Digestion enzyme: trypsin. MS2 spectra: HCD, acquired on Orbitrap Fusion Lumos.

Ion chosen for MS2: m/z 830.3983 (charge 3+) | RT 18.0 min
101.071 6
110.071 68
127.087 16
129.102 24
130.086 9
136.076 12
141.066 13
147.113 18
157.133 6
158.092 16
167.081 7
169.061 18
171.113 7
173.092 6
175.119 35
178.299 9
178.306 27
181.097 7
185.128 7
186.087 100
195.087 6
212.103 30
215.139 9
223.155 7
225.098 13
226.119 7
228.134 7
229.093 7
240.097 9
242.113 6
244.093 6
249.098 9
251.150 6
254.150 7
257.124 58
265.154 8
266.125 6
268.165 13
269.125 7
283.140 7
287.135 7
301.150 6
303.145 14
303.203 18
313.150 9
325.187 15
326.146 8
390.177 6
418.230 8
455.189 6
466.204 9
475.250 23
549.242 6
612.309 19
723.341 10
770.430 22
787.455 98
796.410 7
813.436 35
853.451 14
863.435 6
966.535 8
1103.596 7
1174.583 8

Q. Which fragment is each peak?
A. 147.113 [y(1)], 303.203 [y(3)], 418.230 [y(4)], 475.250 [y(5)], 612.309 [y(6)], 853.451 [y(8)], 966.535 [y(9)], 1103.596 [y(10)], 186.087 [b(2)], 257.124 [b(3)], 129.102 [y(1)-H2O], 130.086 [y(1)-NH3], 723.341 [y(7)-NH3], 169.061 [b(2)-NH3], 240.097 [b(3)-NH3], 158.092 [a(2)], 157.133 [int. AL-CO], 185.128 [int. AL], 195.087 [int. HG], 212.103 [int. PN], 215.139 [int. LT], 223.155 [int. HL-CO], 229.093 [int. NN], 244.093 [int. NE], 251.150 [int. HL], 266.125 [int. QH], 313.150 [int. TPN], 326.146 [int. PNN], 455.189 [int. PNNE], 101.071 [immonium Q], 110.071 [immonium H]

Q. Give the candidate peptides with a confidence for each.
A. ANALTPNNEEM[+15.9949]GQHLIQHGDGVK
P(correct): 0.99
Other candidates: none

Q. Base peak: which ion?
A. m/z 186.087, ion b(2), the first 2 residues (AN), charge 1+.